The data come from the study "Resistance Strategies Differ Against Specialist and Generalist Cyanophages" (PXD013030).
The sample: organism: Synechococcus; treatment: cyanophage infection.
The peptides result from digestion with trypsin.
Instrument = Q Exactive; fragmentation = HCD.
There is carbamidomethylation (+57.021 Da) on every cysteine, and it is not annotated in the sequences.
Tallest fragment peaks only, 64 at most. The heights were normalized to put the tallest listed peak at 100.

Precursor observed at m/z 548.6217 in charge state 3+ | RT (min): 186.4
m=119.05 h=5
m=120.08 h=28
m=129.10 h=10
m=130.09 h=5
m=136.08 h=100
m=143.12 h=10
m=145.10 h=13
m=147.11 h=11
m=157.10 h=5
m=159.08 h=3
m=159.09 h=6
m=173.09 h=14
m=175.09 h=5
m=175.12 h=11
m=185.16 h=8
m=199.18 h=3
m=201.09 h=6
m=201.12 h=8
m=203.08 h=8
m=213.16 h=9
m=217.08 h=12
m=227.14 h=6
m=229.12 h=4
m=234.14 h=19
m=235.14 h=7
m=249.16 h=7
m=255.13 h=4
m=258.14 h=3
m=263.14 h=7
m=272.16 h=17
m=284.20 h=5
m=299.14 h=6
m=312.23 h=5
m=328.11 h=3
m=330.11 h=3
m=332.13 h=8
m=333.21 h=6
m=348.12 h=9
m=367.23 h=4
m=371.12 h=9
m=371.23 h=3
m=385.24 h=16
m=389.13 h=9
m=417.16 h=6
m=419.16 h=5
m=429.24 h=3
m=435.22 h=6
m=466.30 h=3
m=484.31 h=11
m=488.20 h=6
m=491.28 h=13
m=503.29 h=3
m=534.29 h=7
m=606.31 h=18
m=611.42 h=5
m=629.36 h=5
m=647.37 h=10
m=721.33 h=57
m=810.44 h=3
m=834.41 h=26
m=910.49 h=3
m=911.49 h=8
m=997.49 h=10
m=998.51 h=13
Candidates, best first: {"TAVIVYYLDDSAVSK": "99%"}
Elemental formula: C75H118N16O25
Precursor mass error: -1.3 ppm
Intensity explained: 65%
Bonds covered: 12 of 14
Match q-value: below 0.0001
Measured neutral mass: 1642.843 Da
Explained peaks: 129.10 is y1-H2O; 130.09 is y1-NH3; 136.08 is Imm-Y; 145.10 is a2; 147.11 is y1; 159.08 is internal SA; 173.09 is b2; 185.16 is internal VI-CO; 201.12 is internal LD-CO; 213.16 is internal VI; 229.12 is internal LD; 234.14 is y2; 235.14 is internal VY-CO; 258.14 is internal SAV; 263.14 is internal VY; 272.16 is b3; 284.20 is internal AVI; 312.23 is internal VIV; 333.21 is y3; 367.23 is b4-H2O; 385.24 is b4; 389.13 is internal DDSA; 466.30 is b5-H2O; 484.31 is b5; 491.28 is y5; 606.31 is y6; 629.36 is b6-H2O; 647.37 is b6; 721.33 is y7; 810.44 is b7; 834.41 is y8